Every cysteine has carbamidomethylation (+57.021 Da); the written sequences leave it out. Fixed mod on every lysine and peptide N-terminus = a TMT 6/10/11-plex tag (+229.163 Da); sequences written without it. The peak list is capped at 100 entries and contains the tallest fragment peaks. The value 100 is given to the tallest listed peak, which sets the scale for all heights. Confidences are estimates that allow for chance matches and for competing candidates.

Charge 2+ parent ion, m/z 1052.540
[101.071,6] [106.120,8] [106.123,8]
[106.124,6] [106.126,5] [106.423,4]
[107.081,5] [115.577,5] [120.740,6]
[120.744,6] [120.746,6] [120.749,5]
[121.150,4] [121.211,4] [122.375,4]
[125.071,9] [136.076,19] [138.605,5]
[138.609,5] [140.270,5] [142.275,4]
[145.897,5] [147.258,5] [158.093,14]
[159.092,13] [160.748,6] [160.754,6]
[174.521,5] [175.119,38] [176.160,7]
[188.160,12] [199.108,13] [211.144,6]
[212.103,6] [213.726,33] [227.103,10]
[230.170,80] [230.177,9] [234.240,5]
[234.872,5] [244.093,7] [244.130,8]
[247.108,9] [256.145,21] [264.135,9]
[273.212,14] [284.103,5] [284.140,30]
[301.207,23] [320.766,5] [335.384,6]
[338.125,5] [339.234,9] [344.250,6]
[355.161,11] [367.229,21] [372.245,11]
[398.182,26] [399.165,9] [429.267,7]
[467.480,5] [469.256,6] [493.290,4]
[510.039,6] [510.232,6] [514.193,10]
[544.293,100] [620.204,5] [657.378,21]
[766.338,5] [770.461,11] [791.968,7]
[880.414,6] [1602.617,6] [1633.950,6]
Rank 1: AAGDLIPWNVAEQYGDR
Confidence: 99%
Other possibilities: none in contention
Modifications: only the fixed ones
Elemental formula: C91[13C]4H143N24[15N]O29
Monoisotopic mass: 2103.0588 Da
Explained intensity: 47%
Bonds covered: 8 of 16
Species: Drosophila melanogaster
Peak identities: 544.293 (b4), 230.170 (whole tag), 175.119 (y1), 398.182 (internal PWN), 301.207 (b1), 657.378 (b5), 136.076 (immonium Y), 158.093 (y1-NH3), 273.212 (a1), 159.092 (immonium W), 770.461 (b6), 372.245 (b2), 244.093 (internal AGD), 429.267 (b3), 101.071 (immonium Q), 510.232 (y4), 344.250 (a2)

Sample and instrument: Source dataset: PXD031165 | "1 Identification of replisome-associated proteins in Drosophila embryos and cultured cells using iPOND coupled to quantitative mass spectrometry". In terms of species, the sample is from Drosophila melanogaster. The sample: material: whole embryos; time: 3-5 h after egg laying (post-MZT); extract: iPOND streptavidin pull-down of EdU-labelled nascent chromatin; multiplexed conditions: EdU pulse and thymidine chase replicates. Proteolysis was carried out with trypsin. The technique used to fragment the peptides was HCD.